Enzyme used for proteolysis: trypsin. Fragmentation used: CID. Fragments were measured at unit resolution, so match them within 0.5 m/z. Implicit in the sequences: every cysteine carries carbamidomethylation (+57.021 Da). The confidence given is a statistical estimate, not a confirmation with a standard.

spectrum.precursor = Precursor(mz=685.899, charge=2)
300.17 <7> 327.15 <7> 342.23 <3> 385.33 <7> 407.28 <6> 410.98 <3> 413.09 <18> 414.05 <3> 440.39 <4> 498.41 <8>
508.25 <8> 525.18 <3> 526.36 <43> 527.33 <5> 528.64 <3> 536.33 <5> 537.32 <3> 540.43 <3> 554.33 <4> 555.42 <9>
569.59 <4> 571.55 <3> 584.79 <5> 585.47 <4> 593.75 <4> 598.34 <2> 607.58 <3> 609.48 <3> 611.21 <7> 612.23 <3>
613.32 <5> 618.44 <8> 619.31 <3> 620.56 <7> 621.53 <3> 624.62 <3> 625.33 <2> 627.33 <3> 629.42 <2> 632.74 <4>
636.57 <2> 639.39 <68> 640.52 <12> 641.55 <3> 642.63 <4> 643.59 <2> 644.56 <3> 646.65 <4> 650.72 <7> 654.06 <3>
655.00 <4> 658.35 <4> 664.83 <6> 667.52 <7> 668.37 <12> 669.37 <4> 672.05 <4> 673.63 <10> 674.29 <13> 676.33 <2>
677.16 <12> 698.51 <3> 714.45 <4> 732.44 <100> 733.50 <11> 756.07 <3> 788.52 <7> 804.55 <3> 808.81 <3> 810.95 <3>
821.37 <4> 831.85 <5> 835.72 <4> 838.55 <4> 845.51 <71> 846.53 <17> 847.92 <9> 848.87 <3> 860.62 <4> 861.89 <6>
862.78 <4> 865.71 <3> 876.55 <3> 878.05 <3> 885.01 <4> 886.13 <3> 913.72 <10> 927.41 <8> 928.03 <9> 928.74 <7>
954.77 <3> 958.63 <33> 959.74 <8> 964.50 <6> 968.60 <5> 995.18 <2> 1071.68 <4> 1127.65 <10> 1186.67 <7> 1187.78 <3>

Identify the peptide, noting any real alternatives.
1. ALDILLPVEYPK, probability 99%

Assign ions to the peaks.
300.17 (b3) | 385.33 (a4) | 407.28 (y3) | 413.09 (b4) | 414.05 (b4 13C) | 498.41 (a5) | 508.25 (b5-H2O) | 526.36 (b5) | 527.33 (b5 13C) | 536.33 (y4) | 639.39 (b6) | 640.52 (b6 13C) | 677.16 (p-H2O^2) | 714.45 (y6-H2O) | 732.44 (y6) | 733.50 (y6 13C) | 845.51 (y7) | 846.53 (y7 13C) | 958.63 (y8) | 959.74 (y8 13C) | 964.50 (b9) | 1071.68 (y9) | 1127.65 (b10) | 1186.67 (y10) | 1187.78 (y10 13C)

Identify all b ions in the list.
b3, b4, b5, b6, b9 and b10.

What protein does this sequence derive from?
Trigger factor (tig, P80698), residues 67 to 78.